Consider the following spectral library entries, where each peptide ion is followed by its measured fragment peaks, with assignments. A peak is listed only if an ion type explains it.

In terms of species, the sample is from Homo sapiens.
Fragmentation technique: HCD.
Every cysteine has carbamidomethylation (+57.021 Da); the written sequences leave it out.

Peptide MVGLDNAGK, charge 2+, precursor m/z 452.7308
<pre>
129.102; 8.8 y1-H2O
130.087; 2.4 y1-NH3
143.118; 2.3 internal GL-CO
147.113; 3.5 y1
171.113; 3.6 internal GL
203.121; 100.0 a2
204.135; 5.0 y2
230.077; 3.3 internal DN
231.116; 12.5 b2
275.171; 11.0 y3
286.140; 2.4 internal GLD
288.137; 3.8 b3
358.135; 2.6 internal DNAG
372.188; 4.3 y4-NH3
389.213; 12.3 y4
400.181; 2.9 internal GLDN
487.215; 2.5 y5-NH3
504.242; 14.7 y5
617.326; 5.1 y6
656.335; 2.7 y7-H2O
657.321; 6.2 y7-NH3
674.347; 82.9 y7
773.416; 18.9 y8
</pre>
Match probability: 99%

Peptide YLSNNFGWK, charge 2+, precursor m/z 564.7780
<pre>
120.081; 2.2 F immonium
129.103; 4.2 y1-H2O
130.087; 4.0 y1-NH3
136.076; 100.0 Y immonium
147.114; 6.6 y1
159.092; 3.7 W immonium
202.083; 3.5 internal SN
249.160; 72.9 a2
277.156; 8.0 b2
333.193; 4.7 y2
390.214; 12.0 y3
537.286; 8.6 y4
651.327; 5.8 y5
765.373; 6.0 y6
834.391; 2.5 y7-H2O
835.375; 6.6 y7-NH3
852.402; 59.0 y7
965.489; 6.6 y8
</pre>
Match probability: 99%

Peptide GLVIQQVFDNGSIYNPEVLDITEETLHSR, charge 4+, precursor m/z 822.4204
<pre>
120.081; 29.4 F immonium
136.076; 39.2 Y immonium
143.118; 10.1 a2
171.112; 24.8 b2
199.108; 9.9 internal PE-CO
227.102; 27.9 internal PE
270.181; 63.7 b3
278.114; 14.0 internal YN
326.170; 22.5 internal PEV
383.263; 8.8 b4
399.208; 11.5 y3
512.296; 9.8 y4
546.950; 13.4 y14+++
547.284; 23.5 y14+++ 13C
554.282; 29.6 internal PEVLD
613.339; 10.7 y5
639.379; 10.7 b6
738.446; 21.9 b7
819.918; 100.0 y14++
871.420; 30.8 y7
876.941; 30.4 y15++
958.472; 33.9 y16++
972.476; 51.6 y8
1085.558; 13.6 y9
1200.578; 47.6 y10
1241.615; 13.2 b12-NH3
1258.632; 10.9 b12
1313.672; 36.6 y11
1638.814; 10.1 y14
</pre>
Match probability: 99%

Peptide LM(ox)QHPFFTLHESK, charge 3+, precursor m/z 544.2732
<pre>
110.072; 63.8 H immonium
120.082; 46.6 F immonium
129.103; 100.0 y1-H2O
147.113; 27.1 y1
187.145; 50.0 internal TL-CO
215.140; 21.3 internal TL
234.146; 46.7 y2
363.188; 23.1 y3
500.246; 39.9 y4
522.942; 24.0 prec-CH4SO+++
526.246; 30.2 b4
553.293; 37.8 y9++
613.327; 26.4 y5
677.340; 28.5 y11-NH3++
714.380; 41.6 y6
759.370; 31.3 y12++
861.453; 89.2 y7
1008.518; 22.8 y8
1105.568; 76.6 y9
</pre>
Match probability: 99%